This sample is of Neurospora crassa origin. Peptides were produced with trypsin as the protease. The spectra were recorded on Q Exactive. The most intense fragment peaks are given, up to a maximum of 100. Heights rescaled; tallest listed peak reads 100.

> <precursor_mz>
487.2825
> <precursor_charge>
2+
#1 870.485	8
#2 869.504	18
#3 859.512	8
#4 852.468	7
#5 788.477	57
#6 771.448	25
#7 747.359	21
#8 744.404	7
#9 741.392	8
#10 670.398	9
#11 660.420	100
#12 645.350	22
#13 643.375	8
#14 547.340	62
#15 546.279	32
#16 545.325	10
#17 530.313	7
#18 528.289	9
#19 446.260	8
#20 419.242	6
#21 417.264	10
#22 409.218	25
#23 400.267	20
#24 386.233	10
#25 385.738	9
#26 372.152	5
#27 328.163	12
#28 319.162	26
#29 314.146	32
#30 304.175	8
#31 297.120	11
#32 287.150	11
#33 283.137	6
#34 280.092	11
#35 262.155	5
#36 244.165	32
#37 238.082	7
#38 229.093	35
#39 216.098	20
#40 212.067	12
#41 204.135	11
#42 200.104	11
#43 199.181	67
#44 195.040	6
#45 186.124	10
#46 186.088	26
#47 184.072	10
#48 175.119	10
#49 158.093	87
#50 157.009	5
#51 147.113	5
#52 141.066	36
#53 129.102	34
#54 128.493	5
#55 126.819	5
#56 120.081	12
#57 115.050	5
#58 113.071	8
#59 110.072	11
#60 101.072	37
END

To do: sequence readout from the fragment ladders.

Neutral precursor mass: 972.550 Da, from m/z 487.2825 at charge 2+.

y series | from C-terminus | start H2O + H+ (19.018):
y1 147.113: +128.095 = K
y2 244.165: +97.052 = P
y3 400.267: +156.102 = R
y4 547.340: +147.073 = F
y5 660.420: +113.080 = L/I
y6 788.477: +128.057 = Q
y7 859.512: +71.035 = A
MH+ exceeds the last y ion by 114.05, corresponding to N

b fragments, read from the N-terminus, starting with one proton (1.007):
b2 186.088: +185.081 = a gap, perhaps A + N, or G + Q
b3 314.146: +128.058 = Q

The assignment is NAQLFRPK, and calculation gives its mass as 972.550 Da. The steps do not tell L from I, so the letters chosen there are not shown by the ladders.

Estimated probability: 99%
Identified fragments: 147.11 = y1, 244.17 = y2, 400.27 = y3, 547.34 = y4, 660.42 = y5, 788.48 = y6, 859.51 = y7, 186.09 = b2, 314.15 = b3, 129.10 = y1-H2O, 530.31 = y4-NH3, 771.45 = y6-NH3, 386.23 = y6-NH3++, 297.12 = b3-NH3, 409.22 = b4-H2O, 158.09 = a2, 200.10 = internal AQ, 304.18 = internal FR, 417.26 = internal LFR, 101.07 = immonium Q, 120.08 = immonium F